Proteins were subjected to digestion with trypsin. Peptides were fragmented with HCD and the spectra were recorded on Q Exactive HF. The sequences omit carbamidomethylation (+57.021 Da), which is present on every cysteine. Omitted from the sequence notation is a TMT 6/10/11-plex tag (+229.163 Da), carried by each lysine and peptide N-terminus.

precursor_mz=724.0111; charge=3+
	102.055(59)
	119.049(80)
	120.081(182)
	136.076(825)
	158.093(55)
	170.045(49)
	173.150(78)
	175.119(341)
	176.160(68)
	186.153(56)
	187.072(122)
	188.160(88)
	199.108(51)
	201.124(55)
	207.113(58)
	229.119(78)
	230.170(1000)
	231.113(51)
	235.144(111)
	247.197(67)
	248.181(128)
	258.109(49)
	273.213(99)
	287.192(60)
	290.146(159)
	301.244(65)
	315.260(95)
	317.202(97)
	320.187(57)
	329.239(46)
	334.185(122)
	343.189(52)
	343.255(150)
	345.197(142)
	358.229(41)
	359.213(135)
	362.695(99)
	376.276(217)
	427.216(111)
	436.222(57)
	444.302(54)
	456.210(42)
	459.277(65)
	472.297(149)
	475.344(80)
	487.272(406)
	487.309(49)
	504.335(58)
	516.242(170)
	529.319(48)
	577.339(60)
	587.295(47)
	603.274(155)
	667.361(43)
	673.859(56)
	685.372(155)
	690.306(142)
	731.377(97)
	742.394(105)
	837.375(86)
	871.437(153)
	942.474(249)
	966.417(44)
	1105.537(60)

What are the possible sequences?
1) EQPTGEAYVEFSSPEDR, probability 0.99

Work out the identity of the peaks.
102.055 [imm E] | 120.081 [imm F] | 136.076 [imm Y] | 158.093 [y1-NH3+] | 175.119 [y1+] | 187.072 [int. GE] | 199.108 [int. PT] | 201.124 [int. VE-CO] | 229.119 [int. VE] | 230.170 [cleaved tag] | 258.109 [int. GEA] | 290.146 [y2+] | 359.213 [b1+] | 456.210 [int. PTGEA] | 459.277 [a2+] | 487.272 [b2+] | 516.242 [y4+] | 603.274 [y5+] | 667.361 [b4-H2O+] | 685.372 [b4+] | 690.306 [y6+] | 742.394 [b5+] | 837.375 [y7+] | 871.437 [b6+] | 942.474 [b7+] | 966.417 [y8+] | 1105.537 [b8+]

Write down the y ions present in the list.
y1, y2, y4, y5, y6, y7 and y8.